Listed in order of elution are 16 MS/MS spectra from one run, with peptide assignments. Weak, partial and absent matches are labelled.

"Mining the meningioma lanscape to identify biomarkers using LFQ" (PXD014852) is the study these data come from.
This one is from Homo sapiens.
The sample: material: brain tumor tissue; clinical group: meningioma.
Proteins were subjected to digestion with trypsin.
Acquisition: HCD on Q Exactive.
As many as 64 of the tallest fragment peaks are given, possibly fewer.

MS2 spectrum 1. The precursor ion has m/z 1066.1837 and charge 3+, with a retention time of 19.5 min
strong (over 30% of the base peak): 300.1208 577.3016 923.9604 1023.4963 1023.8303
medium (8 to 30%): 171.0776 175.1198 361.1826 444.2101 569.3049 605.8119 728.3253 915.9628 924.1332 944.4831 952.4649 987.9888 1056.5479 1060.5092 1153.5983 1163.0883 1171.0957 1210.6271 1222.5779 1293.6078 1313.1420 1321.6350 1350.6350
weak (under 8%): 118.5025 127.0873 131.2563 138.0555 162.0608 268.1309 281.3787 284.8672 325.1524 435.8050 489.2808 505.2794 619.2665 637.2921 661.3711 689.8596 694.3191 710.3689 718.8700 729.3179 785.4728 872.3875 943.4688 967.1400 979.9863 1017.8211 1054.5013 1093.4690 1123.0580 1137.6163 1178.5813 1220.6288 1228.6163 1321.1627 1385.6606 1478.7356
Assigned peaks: [(175.1198, "y1"), (268.1309, "int(GPP[+15.9949])"), (300.1208, "int(P[+15.9949]GE)"), (325.1524, "int(GGPP[+15.9949])"), (361.1826, "y3"), (444.2101, "int(EKGE)"), (489.2808, "y4"), (577.3016, "y11²⁺"), (605.8119, "y12²⁺"), (689.8596, "y14²⁺"), (923.9604, "y20²⁺"), (943.4688, "y21-H2O²⁺"), (952.4649, "y21²⁺"), (987.9888, "y22²⁺"), (1023.4963, "y34³⁺"), (1023.8303, "y34³⁺ 13C"), (1056.5479, "y10"), (1060.5092, "precursor-NH3³⁺"), (1153.5983, "y11"), (1171.0957, "y26²⁺"), (1210.6271, "y12"), (1222.5779, "b14"), (1293.6078, "b15"), (1350.6350, "b16")]
Proposed sequence: GAP[+15.9949]GEKGEGGPP[+15.9949]GVAGPP[+15.9949]GGSGPAGPP[+15.9949]GP[+15.9949]QGVKGER 35%; other 65%

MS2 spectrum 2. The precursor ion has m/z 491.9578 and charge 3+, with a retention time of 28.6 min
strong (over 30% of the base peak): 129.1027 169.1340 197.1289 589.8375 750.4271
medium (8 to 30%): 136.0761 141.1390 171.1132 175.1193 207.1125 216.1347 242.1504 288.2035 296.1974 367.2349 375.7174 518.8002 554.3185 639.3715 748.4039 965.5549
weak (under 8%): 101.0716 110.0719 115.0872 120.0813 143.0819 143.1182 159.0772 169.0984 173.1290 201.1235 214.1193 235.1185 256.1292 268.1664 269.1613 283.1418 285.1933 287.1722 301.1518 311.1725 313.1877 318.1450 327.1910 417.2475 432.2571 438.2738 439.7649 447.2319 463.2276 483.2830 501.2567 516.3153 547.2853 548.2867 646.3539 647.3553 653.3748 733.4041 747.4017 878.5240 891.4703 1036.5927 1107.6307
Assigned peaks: [(110.0719, "imm. H"), (115.0872, "int(AA-CO)"), (143.0819, "int(AA)"), (143.1182, "int(AV-CO)"), (159.0772, "int(AS)"), (169.1340, "a2"), (171.1132, "int(AV)"), (175.1193, "y1"), (197.1289, "b2"), (214.1193, "int(AAA)"), (216.1347, "int(SK)"), (235.1185, "int(PH)"), (242.1504, "int(AVA)"), (269.1613, "int(ASK-H2O)"), (287.1722, "int(ASK)"), (288.2035, "y2"), (296.1974, "b3"), (301.1518, "int(AAAS)"), (313.1877, "int(SKP)"), (327.1910, "y5²⁺"), (367.2349, "b4"), (375.7174, "y6²⁺"), (417.2475, "y3"), (438.2738, "b5"), (439.7649, "y7²⁺"), (463.2276, "int(PHVE)"), (483.2830, "y8²⁺"), (516.3153, "y4"), (518.8002, "y9²⁺"), (554.3185, "y10²⁺"), (589.8375, "y11²⁺"), (639.3715, "y12²⁺"), (653.3748, "y5"), (733.4041, "y6-NH3"), (750.4271, "y6"), (878.5240, "y7"), (965.5549, "y8"), (1036.5927, "y9"), (1107.6307, "y10")]
Proposed sequence: [+26.0157]-VAVAAASKPHVEIR 85%; other 15%
Backbone bonds with an ion: 12 of 13
Protein: Cellular retinoic acid-binding protein 1 (CRABP1, P29762)

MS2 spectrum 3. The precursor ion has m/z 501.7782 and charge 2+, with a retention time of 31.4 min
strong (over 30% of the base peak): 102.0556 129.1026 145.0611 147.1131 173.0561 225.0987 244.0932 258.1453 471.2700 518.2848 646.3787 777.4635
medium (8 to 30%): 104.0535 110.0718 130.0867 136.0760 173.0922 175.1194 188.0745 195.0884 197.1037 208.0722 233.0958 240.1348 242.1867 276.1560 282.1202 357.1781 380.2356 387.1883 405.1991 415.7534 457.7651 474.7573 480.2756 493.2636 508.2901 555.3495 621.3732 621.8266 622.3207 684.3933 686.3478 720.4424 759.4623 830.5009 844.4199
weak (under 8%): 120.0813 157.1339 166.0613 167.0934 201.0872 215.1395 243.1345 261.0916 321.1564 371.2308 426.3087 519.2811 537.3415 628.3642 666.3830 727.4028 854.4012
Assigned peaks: [(102.0556, "imm. E"), (129.1026, "y1-H2O"), (130.0867, "y1-NH3"), (145.0611, "a1"), (147.1131, "y1"), (173.0561, "b1"), (215.1395, "int(LE-CO)"), (242.1867, "int(LK)"), (243.1345, "int(LE)"), (244.0932, "b2"), (258.1453, "y2-H2O"), (276.1560, "y2"), (357.1781, "b3"), (371.2308, "y6-H2O²⁺"), (380.2356, "y6²⁺"), (387.1883, "y3-H2O"), (405.1991, "y3"), (415.7534, "y7²⁺"), (426.3087, "int(ALKL)"), (493.2636, "precursor-NH3²⁺"), (518.2848, "y4"), (628.3642, "y5-H2O"), (646.3787, "y5"), (727.4028, "b6"), (759.4623, "y6"), (830.5009, "y7")]
Proposed sequence: [+43.0058]-EALKLEEK 90%
Backbone bonds with an ion: 7 of 7
Protein: Complement C3 (C3, P01024)

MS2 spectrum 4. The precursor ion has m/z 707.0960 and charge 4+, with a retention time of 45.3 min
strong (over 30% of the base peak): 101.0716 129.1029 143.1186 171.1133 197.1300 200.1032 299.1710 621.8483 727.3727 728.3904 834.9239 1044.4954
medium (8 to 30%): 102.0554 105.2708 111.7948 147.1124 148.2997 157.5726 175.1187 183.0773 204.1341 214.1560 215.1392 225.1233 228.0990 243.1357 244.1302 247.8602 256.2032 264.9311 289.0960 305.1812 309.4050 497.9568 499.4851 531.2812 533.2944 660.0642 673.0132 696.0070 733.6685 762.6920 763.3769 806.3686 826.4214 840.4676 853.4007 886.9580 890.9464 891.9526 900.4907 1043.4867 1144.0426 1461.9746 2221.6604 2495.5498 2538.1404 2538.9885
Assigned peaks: [(101.0716, "imm. Q"), (102.0554, "imm. E"), (129.1029, "y1-H2O"), (143.1186, "a2"), (147.1124, "y1"), (171.1133, "b2"), (204.1341, "y2"), (299.1710, "b3"), (305.1812, "y3"), (533.2944, "y5"), (727.3727, "y6"), (834.9239, "y14²⁺"), (1043.4867, "y17²⁺")]
Proposed sequence: VAQLEAQC[+57.0215]QEPC[+57.0215]KDTVQIH[+57.0215]DITGK 40%; other 60%

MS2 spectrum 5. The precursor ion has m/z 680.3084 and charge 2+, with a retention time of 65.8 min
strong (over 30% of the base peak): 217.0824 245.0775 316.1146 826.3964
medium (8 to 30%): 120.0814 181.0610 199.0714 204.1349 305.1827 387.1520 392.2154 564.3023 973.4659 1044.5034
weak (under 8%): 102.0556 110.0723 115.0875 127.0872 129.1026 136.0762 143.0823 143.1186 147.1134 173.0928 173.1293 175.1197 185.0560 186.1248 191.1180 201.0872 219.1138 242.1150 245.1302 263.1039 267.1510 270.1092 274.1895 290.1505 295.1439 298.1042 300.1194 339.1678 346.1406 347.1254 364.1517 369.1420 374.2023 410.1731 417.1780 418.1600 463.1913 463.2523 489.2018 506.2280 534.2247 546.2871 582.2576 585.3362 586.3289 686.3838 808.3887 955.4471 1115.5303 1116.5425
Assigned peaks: [(102.0556, "imm. E"), (115.0875, "int(AA-CO)"), (120.0814, "imm. F"), (129.1026, "y1-H2O"), (143.0823, "int(AA)"), (147.1134, "y1"), (173.0928, "int(TA)"), (186.1248, "y2-H2O"), (191.1180, "int(AF-CO)"), (201.0872, "int(EA)"), (204.1349, "y2"), (217.0824, "a2"), (219.1138, "int(AF)"), (245.0775, "b2"), (263.1039, "int(FD)"), (267.1510, "int(FF-CO)"), (290.1505, "int(AAF)"), (295.1439, "int(FF)"), (298.1042, "b3-H2O"), (305.1827, "y3"), (316.1146, "b3"), (346.1406, "int(FDT-H2O)"), (364.1517, "int(FDT)"), (369.1420, "b4-H2O"), (374.2023, "y4-H2O"), (387.1520, "b4"), (392.2154, "y4"), (410.1731, "int(FFD)"), (463.2523, "y5"), (506.2280, "a5"), (534.2247, "b5"), (546.2871, "y6-H2O"), (564.3023, "y6"), (808.3887, "y8-H2O"), (826.3964, "y8"), (955.4471, "y9-H2O"), (973.4659, "y9"), (1044.5034, "y10"), (1115.5303, "y11"), (1116.5425, "y11 13C")]
Proposed sequence: DEAAFFDTASTGK 99%
Backbone bonds with an ion: 10 of 12
Protein: Fibrinogen alpha chain (FGA, P02671)
Specificity: one end was not made by the enzyme

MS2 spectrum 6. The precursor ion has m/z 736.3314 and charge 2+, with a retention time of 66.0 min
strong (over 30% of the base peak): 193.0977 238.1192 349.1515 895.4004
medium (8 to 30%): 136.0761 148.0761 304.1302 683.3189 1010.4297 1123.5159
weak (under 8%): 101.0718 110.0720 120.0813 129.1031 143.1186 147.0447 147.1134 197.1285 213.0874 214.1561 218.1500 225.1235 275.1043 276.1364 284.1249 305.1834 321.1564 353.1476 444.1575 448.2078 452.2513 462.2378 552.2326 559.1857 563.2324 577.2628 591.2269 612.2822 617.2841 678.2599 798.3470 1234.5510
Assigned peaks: [(101.0718, "imm. Q"), (120.0813, "imm. F"), (129.1031, "y1-H2O"), (136.0761, "imm. Y"), (147.1134, "y1"), (193.0977, "a1"), (213.0874, "int(DP)"), (218.1500, "y2"), (284.1249, "int(PDA)"), (305.1834, "y3"), (321.1564, "a2"), (349.1515, "b2"), (444.1575, "int(PDAC[+57.0215])"), (448.2078, "y8²⁺"), (452.2513, "y4"), (462.2378, "b3"), (577.2628, "b4"), (591.2269, "int(PDAC[+57.0215]F)"), (612.2822, "y5"), (617.2841, "y11-H2O²⁺"), (678.2599, "int(PDAC[+57.0215]FS)"), (683.3189, "y6"), (798.3470, "y7"), (895.4004, "y8"), (1010.4297, "y9"), (1123.5159, "y10"), (1234.5510, "y11-NH3")]
Proposed sequence: [+57.0215]-YQIDPDAC[+57.0215]FSAK 75%; other 25%

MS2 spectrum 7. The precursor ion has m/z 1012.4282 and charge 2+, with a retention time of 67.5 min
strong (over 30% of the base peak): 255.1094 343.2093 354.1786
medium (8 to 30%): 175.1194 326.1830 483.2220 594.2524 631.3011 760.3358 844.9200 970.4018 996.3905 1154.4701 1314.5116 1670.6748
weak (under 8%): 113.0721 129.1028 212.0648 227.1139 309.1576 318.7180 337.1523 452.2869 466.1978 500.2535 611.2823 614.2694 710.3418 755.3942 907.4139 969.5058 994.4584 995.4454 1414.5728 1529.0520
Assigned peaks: [(113.0721, "a1"), (175.1194, "y1"), (227.1139, "a2"), (255.1094, "b2"), (326.1830, "a3"), (337.1523, "b3-NH3"), (343.2093, "y3"), (354.1786, "b3"), (466.1978, "b4-NH3"), (483.2220, "b4"), (594.2524, "b5-NH3"), (611.2823, "b5"), (614.2694, "y5-NH3"), (631.3011, "y5"), (710.3418, "b6"), (760.3358, "y6"), (907.4139, "y7"), (1154.4701, "y9"), (1314.5116, "y10"), (1670.6748, "y13")]
Proposed sequence: [+26.0157]-NNVEQVC[+57.0215]C[+57.0215]SFEC[+57.0215]QPAR 85%; other 15%
Backbone bonds with an ion: 11 of 15
Protein: Collagen alpha-1(VI) chain (COL6A1, P12109)

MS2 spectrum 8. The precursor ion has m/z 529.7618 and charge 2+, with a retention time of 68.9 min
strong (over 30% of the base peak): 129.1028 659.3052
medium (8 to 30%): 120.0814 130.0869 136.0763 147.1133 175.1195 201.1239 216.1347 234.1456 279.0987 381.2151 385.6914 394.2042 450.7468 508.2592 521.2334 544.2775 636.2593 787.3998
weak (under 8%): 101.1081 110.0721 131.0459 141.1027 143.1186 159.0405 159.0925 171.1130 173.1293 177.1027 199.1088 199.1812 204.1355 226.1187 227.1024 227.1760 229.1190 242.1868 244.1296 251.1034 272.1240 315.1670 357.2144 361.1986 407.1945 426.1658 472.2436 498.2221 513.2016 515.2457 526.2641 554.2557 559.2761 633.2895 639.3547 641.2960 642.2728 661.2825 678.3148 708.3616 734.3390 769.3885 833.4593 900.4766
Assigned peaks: [(101.1081, "imm. K"), (120.0814, "imm. F"), (129.1028, "y1-H2O"), (130.0869, "y1-NH3"), (131.0459, "a1"), (136.0763, "imm. Y"), (147.1133, "y1"), (159.0405, "b1"), (216.1347, "y2-H2O"), (234.1456, "y2"), (242.1868, "int(LK)"), (244.1296, "a2"), (251.1034, "int(DY-CO)"), (272.1240, "b2"), (279.0987, "int(DY)"), (357.2144, "int(LKD)"), (381.2151, "y3"), (385.6914, "y6-NH3²⁺"), (394.2042, "y6²⁺"), (407.1945, "int(KDY)"), (426.1658, "int(DYF)"), (450.7468, "y7²⁺"), (498.2221, "b4-NH3"), (513.2016, "int(DYFS)"), (515.2457, "b4"), (526.2641, "y4-H2O"), (544.2775, "y4"), (641.2960, "y5-H2O"), (642.2728, "y5-NH3"), (659.3052, "y5"), (661.2825, "b5-NH3"), (678.3148, "b5"), (769.3885, "y6-H2O"), (787.3998, "y6"), (900.4766, "y7")]
Proposed sequence: [+43.0058]-DLKDYFSK 90%
Backbone bonds with an ion: 7 of 7
Protein: Heterogeneous nuclear ribonucleoprotein D0 (HNRNPD, Q14103)

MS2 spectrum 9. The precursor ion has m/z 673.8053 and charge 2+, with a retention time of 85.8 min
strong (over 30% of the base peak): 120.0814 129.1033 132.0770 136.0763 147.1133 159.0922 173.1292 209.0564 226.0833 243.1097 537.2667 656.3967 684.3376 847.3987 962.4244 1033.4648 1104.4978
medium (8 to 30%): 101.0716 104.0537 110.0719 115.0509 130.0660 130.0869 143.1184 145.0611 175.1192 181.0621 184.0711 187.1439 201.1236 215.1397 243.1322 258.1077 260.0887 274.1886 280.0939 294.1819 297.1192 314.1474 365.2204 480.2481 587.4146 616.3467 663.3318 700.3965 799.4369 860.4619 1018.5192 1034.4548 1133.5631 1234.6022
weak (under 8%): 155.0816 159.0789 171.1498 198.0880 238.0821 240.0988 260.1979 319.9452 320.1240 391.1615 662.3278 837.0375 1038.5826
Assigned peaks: [(101.0716, "imm. Q"), (120.0814, "imm. F"), (129.1033, "y1-H2O"), (130.0869, "y1-NH3"), (136.0763, "imm. Y"), (147.1133, "y1"), (226.0833, "b2-NH3"), (243.1097, "b2"), (258.1077, "int(AAD)"), (294.1819, "y2"), (297.1192, "b3-NH3"), (314.1474, "b3"), (320.1240, "int(FGD)"), (365.2204, "y3"), (391.1615, "int(FGDA)"), (480.2481, "y4"), (537.2667, "y5"), (684.3376, "y6"), (847.3987, "y7"), (962.4244, "y8"), (1033.4648, "y9"), (1104.4978, "y10")]
Proposed sequence: NQAADYFGDAFK 99%
Backbone bonds with an ion: 10 of 11
Protein: Programmed cell death 6-interacting protein (PDCD6IP, Q8WUM4)
Specificity: one end was not made by the enzyme

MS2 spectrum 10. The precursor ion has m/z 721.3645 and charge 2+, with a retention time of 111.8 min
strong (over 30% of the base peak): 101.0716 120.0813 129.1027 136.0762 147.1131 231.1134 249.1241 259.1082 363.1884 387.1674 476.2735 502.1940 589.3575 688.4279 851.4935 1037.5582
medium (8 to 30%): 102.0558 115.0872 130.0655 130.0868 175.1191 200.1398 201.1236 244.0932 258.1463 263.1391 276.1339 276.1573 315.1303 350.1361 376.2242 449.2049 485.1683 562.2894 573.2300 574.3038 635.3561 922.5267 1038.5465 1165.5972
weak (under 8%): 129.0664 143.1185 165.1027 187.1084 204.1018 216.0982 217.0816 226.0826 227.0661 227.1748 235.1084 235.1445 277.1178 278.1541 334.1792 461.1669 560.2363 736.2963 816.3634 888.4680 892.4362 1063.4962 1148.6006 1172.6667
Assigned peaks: [(101.0716, "imm. Q"), (102.0558, "a1"), (120.0813, "imm. F"), (129.1027, "y1-H2O"), (130.0868, "y1-NH3"), (136.0762, "imm. Y"), (147.1131, "y1"), (201.1236, "int(LS)"), (216.0982, "int(QD-CO)"), (217.0816, "int(SE)"), (227.1748, "int(LL)"), (235.1084, "int(AY)"), (235.1445, "int(YV-CO)"), (244.0932, "int(QD)"), (249.1241, "a2"), (258.1463, "y2-H2O"), (259.1082, "b2-H2O"), (263.1391, "int(YV)"), (276.1339, "int(FQ)"), (276.1573, "y2"), (277.1178, "b2"), (315.1303, "int(QDA)"), (334.1792, "int(AYV)"), (350.1361, "int(DAY)"), (363.1884, "y3"), (376.2242, "int(YVL)"), (387.1674, "b3-H2O"), (449.2049, "int(DAYV)"), (476.2735, "y4"), (502.1940, "b4-H2O"), (573.2300, "b5-H2O"), (574.3038, "y10-H2O²⁺"), (589.3575, "y5"), (688.4279, "y6"), (736.2963, "b6-H2O"), (851.4935, "y7"), (922.5267, "y8"), (1037.5582, "y9"), (1148.6006, "y10-NH3"), (1165.5972, "y10")]
Proposed sequence: EFQDAYVLLSEK 99%
Backbone bonds with an ion: 10 of 11
Protein: 60 kDa heat shock protein, mitochondrial (HSPD1, P10809)
Specificity: one end was not made by the enzyme

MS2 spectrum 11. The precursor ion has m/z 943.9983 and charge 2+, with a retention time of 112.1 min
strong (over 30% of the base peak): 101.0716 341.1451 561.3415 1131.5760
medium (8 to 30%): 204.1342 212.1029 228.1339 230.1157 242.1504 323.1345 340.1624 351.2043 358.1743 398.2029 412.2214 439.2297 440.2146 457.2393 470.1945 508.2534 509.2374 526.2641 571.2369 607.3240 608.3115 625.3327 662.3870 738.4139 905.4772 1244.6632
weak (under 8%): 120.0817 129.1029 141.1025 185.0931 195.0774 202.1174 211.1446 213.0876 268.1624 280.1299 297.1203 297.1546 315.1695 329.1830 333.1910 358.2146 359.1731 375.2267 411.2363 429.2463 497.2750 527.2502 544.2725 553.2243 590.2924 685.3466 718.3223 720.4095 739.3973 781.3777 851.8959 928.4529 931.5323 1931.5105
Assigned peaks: none made
Proposed sequence: unknown

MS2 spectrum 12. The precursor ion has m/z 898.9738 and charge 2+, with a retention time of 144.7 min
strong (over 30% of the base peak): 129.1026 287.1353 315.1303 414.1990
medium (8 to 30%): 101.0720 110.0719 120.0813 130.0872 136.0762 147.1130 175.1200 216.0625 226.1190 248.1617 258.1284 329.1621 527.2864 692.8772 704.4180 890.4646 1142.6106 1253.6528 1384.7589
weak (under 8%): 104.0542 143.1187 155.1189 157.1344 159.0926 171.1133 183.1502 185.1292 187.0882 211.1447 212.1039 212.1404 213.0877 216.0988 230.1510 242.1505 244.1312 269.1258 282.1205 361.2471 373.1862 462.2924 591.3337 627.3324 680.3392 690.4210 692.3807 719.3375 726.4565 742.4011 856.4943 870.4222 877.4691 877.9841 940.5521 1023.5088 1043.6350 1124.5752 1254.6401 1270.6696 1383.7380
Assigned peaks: [(101.0720, "imm. Q"), (110.0719, "imm. H"), (129.1026, "y1-H2O"), (130.0872, "y1-NH3"), (147.1130, "y1"), (216.0625, "b2"), (216.0988, "int(QS)"), (230.1510, "y2-H2O"), (242.1505, "int(LQ)"), (248.1617, "y2"), (287.1353, "a3"), (315.1303, "b3"), (361.2471, "y3"), (414.1990, "b4"), (462.2924, "y4"), (527.2864, "b5"), (591.3337, "y5"), (627.3324, "y11-NH3²⁺"), (692.3807, "y12²⁺"), (704.4180, "y6"), (890.4646, "precursor-NH3²⁺"), (940.5521, "y8"), (1142.6106, "y10"), (1253.6528, "y11-NH3"), (1270.6696, "y11"), (1383.7380, "y12")]
Proposed sequence: [+43.0058]-GDVVLQSDHVIETLTK 90%
Backbone bonds with an ion: 12 of 15
Protein: Unconventional myosin-Ic (MYO1C, O00159)

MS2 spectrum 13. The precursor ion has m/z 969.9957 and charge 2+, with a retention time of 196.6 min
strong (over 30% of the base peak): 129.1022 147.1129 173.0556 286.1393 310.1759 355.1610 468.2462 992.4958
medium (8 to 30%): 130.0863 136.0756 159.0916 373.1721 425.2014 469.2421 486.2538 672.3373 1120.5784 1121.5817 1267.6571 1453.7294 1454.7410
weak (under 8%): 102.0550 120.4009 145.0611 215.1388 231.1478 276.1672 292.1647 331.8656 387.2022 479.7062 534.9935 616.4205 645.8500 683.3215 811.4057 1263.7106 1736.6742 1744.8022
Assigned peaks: [(102.0550, "imm. E"), (129.1022, "y1-H2O"), (130.0863, "y1-NH3"), (136.0756, "imm. Y"), (145.0611, "a1"), (147.1129, "y1"), (159.0916, "imm. W"), (173.0556, "b1"), (286.1393, "b2"), (292.1647, "y2-H2O"), (310.1759, "y2"), (355.1610, "b3-H2O"), (373.1721, "b3"), (387.2022, "int(SLW)"), (425.2014, "y3"), (468.2462, "b4-H2O"), (486.2538, "b4"), (672.3373, "b5"), (683.3215, "int(PEELVD)"), (992.4958, "y8"), (1120.5784, "y9"), (1121.5817, "y9 13C"), (1267.6571, "y10"), (1453.7294, "y11"), (1454.7410, "y11 13C")]
Proposed sequence: [+43.0058]-EISLWFKPEELVDYK 90%
Backbone bonds with an ion: 10 of 14
Protein: Nucleoside diphosphate kinase B (NME2, P22392)

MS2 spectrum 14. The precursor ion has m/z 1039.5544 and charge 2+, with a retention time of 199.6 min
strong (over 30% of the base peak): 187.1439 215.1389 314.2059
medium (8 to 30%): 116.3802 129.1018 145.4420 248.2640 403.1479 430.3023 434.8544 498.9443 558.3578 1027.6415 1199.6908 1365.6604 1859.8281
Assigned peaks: [(129.1018, "y1-H2O"), (187.1439, "a2"), (215.1389, "b2"), (314.2059, "b3"), (430.3023, "y4"), (558.3578, "y5"), (1027.6415, "y10"), (1199.6908, "y12")]
Proposed sequence: TLVASEDYGDTLAAIQGLLK 90%
Backbone bonds with an ion: 6 of 19
Protein: Spectrin alpha chain, non-erythrocytic 1 (SPTAN1, Q13813)
Specificity: one end was not made by the enzyme

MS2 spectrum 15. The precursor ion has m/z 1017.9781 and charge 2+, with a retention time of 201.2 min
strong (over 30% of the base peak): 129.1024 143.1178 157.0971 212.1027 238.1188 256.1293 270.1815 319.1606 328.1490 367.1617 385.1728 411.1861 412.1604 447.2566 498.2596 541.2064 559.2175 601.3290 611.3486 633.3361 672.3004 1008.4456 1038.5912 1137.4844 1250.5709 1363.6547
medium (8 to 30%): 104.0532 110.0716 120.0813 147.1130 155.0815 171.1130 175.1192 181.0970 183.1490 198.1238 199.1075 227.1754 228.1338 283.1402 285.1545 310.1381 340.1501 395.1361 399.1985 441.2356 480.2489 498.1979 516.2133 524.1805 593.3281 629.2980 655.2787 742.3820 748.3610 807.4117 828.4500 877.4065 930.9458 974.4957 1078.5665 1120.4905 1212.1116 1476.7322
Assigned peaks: [(104.0532, "imm. M"), (129.1024, "y1-H2O"), (147.1130, "y1"), (238.1188, "int(GPT-H2O)"), (256.1293, "int(GPT)"), (310.1381, "int(PTE-H2O)"), (319.1606, "y3"), (328.1490, "int(PTE)"), (385.1728, "int(GPTE)"), (412.1604, "b4-H2O"), (441.2356, "int(PTEL)"), (447.2566, "y4"), (541.2064, "b5-H2O"), (559.2175, "b5"), (633.3361, "y5"), (672.3004, "b6"), (748.3610, "y6"), (877.4065, "y7"), (930.9458, "y16²⁺"), (1008.4456, "y8"), (1137.4844, "y9"), (1250.5709, "y10"), (1363.6547, "y11"), (1476.7322, "y12")]
Proposed sequence: [+43.0058]-MGPTELLIEMEDWKGDK 85%; other 15%
Backbone bonds with an ion: 12 of 16
Protein: Fibrinogen beta chain (FGB, P02675)

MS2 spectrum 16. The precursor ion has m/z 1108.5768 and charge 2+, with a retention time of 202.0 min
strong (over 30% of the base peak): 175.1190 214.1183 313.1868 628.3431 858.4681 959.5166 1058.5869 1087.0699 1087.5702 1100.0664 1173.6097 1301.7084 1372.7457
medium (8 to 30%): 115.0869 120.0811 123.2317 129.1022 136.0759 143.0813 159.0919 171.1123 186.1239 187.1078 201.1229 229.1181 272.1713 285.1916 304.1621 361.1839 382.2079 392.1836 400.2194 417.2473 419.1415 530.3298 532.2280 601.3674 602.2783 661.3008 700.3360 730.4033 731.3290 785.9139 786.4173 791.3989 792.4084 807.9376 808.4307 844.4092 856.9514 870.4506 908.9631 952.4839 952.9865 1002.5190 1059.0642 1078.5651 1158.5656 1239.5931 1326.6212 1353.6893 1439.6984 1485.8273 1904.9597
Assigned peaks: [(175.1190, "y1"), (186.1239, "a2"), (187.1078, "int(VS)"), (201.1229, "int(VT)"), (214.1183, "b2"), (285.1916, "a3"), (304.1621, "y2"), (313.1868, "b3"), (382.2079, "b4-H2O"), (400.2194, "b4"), (417.2473, "y3"), (419.1415, "int(SSDE)"), (530.3298, "y4"), (601.3674, "y5"), (602.2783, "b6"), (730.4033, "y6"), (807.9376, "y15²⁺"), (844.4092, "b8"), (858.4681, "y8"), (908.9631, "y17²⁺"), (952.4839, "y18²⁺"), (952.9865, "y18²⁺ 13C"), (959.5166, "y9"), (1058.5869, "y10"), (1100.0664, "precursor-NH3²⁺"), (1158.5656, "b11"), (1173.6097, "y11"), (1301.7084, "y12"), (1372.7457, "y13"), (1485.8273, "y14")]
Proposed sequence: [+43.0058]-GLVSSDELAKDVTGAEALLER 90%
Backbone bonds with an ion: 17 of 20
Protein: Spectrin alpha chain, non-erythrocytic 1 (SPTAN1, Q13813)